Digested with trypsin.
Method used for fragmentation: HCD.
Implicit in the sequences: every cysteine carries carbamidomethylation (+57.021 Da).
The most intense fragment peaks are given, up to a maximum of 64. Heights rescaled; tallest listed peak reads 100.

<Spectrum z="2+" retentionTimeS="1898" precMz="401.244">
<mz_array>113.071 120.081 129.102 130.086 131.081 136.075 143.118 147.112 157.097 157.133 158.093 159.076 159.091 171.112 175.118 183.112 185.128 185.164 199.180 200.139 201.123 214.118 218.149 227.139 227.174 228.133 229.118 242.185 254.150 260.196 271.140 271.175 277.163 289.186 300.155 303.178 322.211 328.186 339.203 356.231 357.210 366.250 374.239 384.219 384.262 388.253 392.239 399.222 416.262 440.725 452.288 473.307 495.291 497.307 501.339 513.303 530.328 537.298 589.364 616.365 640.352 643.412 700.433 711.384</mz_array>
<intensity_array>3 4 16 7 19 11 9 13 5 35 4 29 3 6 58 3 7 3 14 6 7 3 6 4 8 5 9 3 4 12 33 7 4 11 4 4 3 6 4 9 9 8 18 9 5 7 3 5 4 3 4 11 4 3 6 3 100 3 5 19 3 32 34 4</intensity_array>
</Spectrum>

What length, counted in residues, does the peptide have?
It contains 8 residues.

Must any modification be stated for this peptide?
Nope.

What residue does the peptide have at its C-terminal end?
Lysine (K)

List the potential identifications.
  TGLGVNLK, 0.99

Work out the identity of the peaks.
y1 +K at 147.112, y2 +L at 260.196, y3 +N at 374.239, y4 +V at 473.307, y5 +G at 530.328, y6 +L at 643.412, y6^2+ at 322.211, y7 +G at 700.433, b2 +TG at 159.076, y1-H2O at 129.102, y1-NH3 at 130.086, y2-H2O at 242.185, y3-H2O at 356.231, y3-NH3 at 357.210, y5-NH3 at 513.303, b3-H2O at 254.150, a2 at 131.081, precursor-H2O^2+ at 392.239, int. GL-CO at 143.118, int. GV at 157.097, int. GL at 171.112, int. NL-CO at 200.139, int. VN at 214.118, int. NL at 228.133, int. GVN at 271.140